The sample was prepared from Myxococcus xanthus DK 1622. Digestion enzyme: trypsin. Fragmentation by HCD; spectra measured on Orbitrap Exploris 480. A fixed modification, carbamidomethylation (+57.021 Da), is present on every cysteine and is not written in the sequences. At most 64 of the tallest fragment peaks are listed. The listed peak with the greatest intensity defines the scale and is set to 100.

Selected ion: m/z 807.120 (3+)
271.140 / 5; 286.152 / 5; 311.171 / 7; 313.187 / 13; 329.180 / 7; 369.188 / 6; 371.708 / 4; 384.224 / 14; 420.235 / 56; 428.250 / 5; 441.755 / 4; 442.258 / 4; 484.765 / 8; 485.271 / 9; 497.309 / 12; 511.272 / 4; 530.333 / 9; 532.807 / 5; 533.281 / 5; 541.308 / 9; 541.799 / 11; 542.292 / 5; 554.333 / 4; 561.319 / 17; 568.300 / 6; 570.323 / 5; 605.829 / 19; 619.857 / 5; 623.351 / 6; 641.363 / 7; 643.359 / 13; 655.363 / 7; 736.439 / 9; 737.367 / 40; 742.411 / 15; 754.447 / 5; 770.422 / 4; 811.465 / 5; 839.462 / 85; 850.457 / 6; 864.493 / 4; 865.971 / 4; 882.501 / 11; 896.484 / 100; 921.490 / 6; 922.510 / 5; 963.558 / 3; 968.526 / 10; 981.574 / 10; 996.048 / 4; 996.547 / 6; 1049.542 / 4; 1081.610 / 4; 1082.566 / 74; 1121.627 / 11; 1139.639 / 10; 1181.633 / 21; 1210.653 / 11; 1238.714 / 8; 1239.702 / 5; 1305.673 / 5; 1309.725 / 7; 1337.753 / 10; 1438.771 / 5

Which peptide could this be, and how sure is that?
IAQALGSIGAVTGVVWGPPDLLER
Assignment confidence: almost certain, 99%

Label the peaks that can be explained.
530.333	y4
742.411	y6
371.708	y6^2+
839.462	y7
420.235	y7^2+
896.484	y8
1082.566	y9
1181.633	y10
1438.771	y13
313.187	b3
384.224	b4
497.309	b5
554.333	b6
641.363	b7
754.447	b8
811.465	b9
882.501	b10
981.574	b11
1139.639	b13
1238.714	b14
286.152	y2-H2O
623.351	b7-H2O
736.439	b8-H2O
864.493	b10-H2O
963.558	b11-H2O
1121.627	b13-H2O
271.140	internal AQA
329.180	internal ALGS
568.300	internal PDLLE

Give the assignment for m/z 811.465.
m/z: 811.465 | Ion: b9 | Description: the first 9 residues (IAQALGSIG), charge 1+

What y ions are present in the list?
y4, y6, y7, y8, y9, y10 and y13.

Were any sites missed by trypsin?
It has none.